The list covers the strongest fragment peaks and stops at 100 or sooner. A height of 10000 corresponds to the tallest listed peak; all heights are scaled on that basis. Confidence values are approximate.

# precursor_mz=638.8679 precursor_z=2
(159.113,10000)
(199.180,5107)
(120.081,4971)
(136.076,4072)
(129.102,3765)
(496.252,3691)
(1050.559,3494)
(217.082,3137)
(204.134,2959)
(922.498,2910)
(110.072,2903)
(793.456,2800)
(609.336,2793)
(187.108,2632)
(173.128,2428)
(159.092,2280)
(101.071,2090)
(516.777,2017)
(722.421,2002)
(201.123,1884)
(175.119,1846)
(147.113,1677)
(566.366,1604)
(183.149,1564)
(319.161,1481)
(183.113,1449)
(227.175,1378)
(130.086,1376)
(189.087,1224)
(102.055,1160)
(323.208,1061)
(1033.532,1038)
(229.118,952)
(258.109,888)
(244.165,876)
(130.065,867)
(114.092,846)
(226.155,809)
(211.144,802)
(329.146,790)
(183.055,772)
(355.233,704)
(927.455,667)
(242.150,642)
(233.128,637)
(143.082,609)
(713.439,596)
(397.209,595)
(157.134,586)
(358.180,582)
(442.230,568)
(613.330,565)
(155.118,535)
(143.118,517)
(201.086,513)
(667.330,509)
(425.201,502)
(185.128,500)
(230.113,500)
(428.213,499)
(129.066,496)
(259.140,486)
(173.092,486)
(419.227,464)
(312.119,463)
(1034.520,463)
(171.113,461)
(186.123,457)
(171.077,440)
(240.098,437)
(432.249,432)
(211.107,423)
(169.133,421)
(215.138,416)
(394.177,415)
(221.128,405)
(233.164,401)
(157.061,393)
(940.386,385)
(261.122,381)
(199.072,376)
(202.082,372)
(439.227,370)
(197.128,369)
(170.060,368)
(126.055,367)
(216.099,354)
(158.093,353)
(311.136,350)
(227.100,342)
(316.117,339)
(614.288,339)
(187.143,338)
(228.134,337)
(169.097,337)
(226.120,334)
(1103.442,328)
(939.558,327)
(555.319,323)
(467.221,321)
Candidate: LIQEALLGYTR
Confidence: 99%
Runners-up: none
Formula: C58H97N15O17
Theoretical neutral mass: 1275.7187 Da
Protein: Nucleolar MIF4G domain-containing protein 1 homolog (CG9004, Q9W020)
Protein positions: 393-403
Measured neutral mass: 1275.721 Da
Peak assignments: 199.180 a2, 136.076 Y immonium, 496.252 y4, 1050.559 y9, 922.498 y8, 793.456 y7, 609.336 y5, 101.071 Q immonium, 516.777 y9-H2O^2, 722.421 y6, 175.119 y1, 227.175 b2, 102.055 E immonium, 1033.532 y9-NH3, 329.146 internal-QEA, 355.233 b3, 442.230 internal-IQEA, 259.140 y2-NH3, 439.227 y3, 158.093 y1-NH3, 311.136 internal-QEA-H2O, 555.319 b5

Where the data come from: Sample from Drosophila melanogaster. The proteins had been digested by trypsin. The spectra come from Q Exactive, and fragmentation was by HCD.